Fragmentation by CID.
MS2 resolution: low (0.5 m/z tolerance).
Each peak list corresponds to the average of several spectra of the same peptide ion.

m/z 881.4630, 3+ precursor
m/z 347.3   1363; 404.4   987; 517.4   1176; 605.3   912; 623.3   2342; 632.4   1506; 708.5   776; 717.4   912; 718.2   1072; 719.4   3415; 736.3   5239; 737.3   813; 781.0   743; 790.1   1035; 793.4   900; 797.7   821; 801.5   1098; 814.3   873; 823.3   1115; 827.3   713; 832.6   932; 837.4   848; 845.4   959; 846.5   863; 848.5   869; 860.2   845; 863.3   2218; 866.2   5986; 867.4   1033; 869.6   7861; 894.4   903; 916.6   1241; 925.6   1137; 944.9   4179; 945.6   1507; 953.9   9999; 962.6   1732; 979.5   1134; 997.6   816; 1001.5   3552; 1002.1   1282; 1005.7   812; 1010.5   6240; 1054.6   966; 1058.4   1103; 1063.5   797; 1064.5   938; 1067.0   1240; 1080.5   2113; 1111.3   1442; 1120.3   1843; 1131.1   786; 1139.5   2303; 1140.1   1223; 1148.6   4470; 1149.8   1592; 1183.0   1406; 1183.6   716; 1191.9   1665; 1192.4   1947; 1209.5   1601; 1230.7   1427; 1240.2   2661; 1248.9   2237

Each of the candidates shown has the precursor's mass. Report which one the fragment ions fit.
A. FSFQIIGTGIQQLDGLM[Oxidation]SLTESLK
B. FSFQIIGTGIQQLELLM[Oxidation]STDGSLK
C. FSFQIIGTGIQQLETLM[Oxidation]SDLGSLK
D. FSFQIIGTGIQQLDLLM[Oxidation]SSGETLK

Answer: C, FSFQIIGTGIQQLETLM[Oxidation]SDLGSLK.

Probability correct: 99%
Labelled peaks:
347.3 y3
517.4 y5
605.3 b5-H2O or y11(2+)
623.3 b5
632.4 y6
719.4 y7
736.3 b6
737.3 b6 M+1
781.0 y14-H2O(2+)
790.1 y14(2+)
793.4 b7
832.6 b15(2+)
866.2 y8
894.4 b8
925.6 y17(2+)
944.9 y18-H2O(2+)
953.9 y18(2+)
962.6 b17(2+)
979.5 y9
1001.5 y19-H2O(2+)
1010.5 y19(2+)
1054.6 b19-H2O(2+)
1064.5 b10
1067.0 y20(2+)
1080.5 y10
1120.3 b20(2+)
1131.1 y21(2+)
1148.6 b21(2+)
1209.5 y11
1248.9 b23(2+)